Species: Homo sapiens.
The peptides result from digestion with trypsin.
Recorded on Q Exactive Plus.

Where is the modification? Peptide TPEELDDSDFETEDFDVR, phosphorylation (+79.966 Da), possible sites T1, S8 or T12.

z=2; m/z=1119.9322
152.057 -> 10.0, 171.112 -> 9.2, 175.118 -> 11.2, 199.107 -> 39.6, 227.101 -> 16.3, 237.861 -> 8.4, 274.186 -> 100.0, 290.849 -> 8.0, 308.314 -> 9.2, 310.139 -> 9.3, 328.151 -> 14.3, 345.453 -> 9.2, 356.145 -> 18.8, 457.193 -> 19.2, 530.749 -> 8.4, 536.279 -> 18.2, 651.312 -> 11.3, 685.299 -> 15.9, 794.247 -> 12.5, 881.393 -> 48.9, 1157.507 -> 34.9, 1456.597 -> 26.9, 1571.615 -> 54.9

The site turns out to be S8: TPEELDDS(+79.97)DFETEDFDVR. Placement on S8 fits y7 at 881.393 and y9 at 1157.507; placement on T12 does not. There is a fit between b2 at 199.107, b4 at 457.193 and b6 at 685.299 and S8, and none between b2 at 199.107, b4 at 457.193 and b6 at 685.299 and T1.

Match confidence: high
Matched peaks:
171.112 → a2
175.118 → y1
199.107 → b2
227.101 → int PE
274.186 → y2
310.139 → b3-H2O
328.151 → b3
356.145 → int PEE
457.193 → b4
536.279 → y4
651.312 → y5
685.299 → b6
881.393 → y7
1157.507 → y9
1456.597 → y12-H3PO4
1571.615 → y13-H3PO4